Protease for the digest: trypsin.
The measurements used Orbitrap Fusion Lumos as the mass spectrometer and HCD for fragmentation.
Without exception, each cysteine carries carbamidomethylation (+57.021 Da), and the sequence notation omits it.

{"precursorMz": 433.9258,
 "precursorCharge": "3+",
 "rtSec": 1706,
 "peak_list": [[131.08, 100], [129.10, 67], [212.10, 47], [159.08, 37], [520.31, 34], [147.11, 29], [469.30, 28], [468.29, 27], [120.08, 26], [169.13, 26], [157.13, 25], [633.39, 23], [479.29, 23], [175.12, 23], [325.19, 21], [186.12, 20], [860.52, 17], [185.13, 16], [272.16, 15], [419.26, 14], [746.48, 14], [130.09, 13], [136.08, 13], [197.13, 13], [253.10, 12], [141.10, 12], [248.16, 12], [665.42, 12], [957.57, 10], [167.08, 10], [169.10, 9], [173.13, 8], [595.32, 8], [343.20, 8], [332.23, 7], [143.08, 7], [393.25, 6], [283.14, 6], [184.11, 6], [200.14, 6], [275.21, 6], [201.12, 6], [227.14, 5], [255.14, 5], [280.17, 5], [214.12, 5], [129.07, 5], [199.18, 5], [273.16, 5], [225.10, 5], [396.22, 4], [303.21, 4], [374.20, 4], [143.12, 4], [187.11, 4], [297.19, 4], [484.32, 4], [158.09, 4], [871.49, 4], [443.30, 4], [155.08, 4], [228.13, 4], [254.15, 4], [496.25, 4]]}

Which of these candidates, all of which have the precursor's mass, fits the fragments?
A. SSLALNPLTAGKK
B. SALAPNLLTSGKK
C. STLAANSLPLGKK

Choice B, SALAPNLLTSGKK. Series b and y, matched ions: 3 for A, 13 for B and 3 for C.

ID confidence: very strong
Peak assignments: y1 = 147.11, y2 = 275.21, y3 = 332.23, y4 = 419.26, y5 = 520.31, y6 = 633.39, y7 = 746.48, y8 = 860.52, y9 = 957.57, y9(2+) = 479.29, b2 = 159.08, b3 = 272.16, b4 = 343.20, y1-H2O = 129.10, y1-NH3 = 130.09, b3-H2O = 254.15, b4-H2O = 325.19, a2 = 131.08, int. AP-CO = 141.10, int. AL-CO = 157.13, int. AP = 169.10, int. PN-CO = 184.11, int. AL = 185.13, int. GK = 186.12, int. NL-CO = 200.14, int. PN = 212.10, int. NL = 228.13, int. SGK-H2O = 255.14, int. SGK = 273.16, int. APN = 283.14, int. TSGK = 374.20, int. LAPN = 396.22